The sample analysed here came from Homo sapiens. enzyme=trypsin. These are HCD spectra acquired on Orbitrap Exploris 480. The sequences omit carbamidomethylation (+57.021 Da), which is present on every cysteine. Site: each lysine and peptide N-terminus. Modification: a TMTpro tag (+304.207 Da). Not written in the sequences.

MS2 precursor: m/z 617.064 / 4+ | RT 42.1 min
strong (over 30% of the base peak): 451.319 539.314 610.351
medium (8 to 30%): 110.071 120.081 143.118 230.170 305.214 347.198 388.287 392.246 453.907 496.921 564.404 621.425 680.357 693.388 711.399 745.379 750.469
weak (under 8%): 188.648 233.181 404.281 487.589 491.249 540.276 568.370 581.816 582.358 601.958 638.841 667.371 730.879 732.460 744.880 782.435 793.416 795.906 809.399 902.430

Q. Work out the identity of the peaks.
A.
ion	m/z
Imm-H	110.071
Imm-F	120.081
intact tag	305.214
b1	392.246
y1	451.319
b2	539.314
y2	564.404
b8++	581.816
a3	582.358
b3	610.351
y3	621.425
b9++	638.841
b10-H3PO4++	680.357
b4-H2O	693.388
b4	711.399
y4-H2O	732.460
b11-H3PO4++	744.880
b11-H3PO4++ isotope	745.379
y4	750.469
b5	782.435
y11-H3PO4++	793.416
b12-H3PO4++	809.399
b14-H3PO4++	902.430

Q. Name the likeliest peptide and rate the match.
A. SFATASHRNT[Phospho]EEEGLK
Posterior probability: 95%
Lower-ranked matches: none

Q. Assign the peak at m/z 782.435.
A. At m/z 782.435 the ion is b5, which denotes the first 5 residues (SFATA), charge 1+.

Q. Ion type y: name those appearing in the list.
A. y1, y2, y3 and y4.

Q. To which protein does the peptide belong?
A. Bcl-2-associated transcription factor 1 (BCLAF1, Q9NYF8), residues 422 to 437.

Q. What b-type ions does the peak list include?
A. b1, b2, b3, b4, b5, b8 and b9.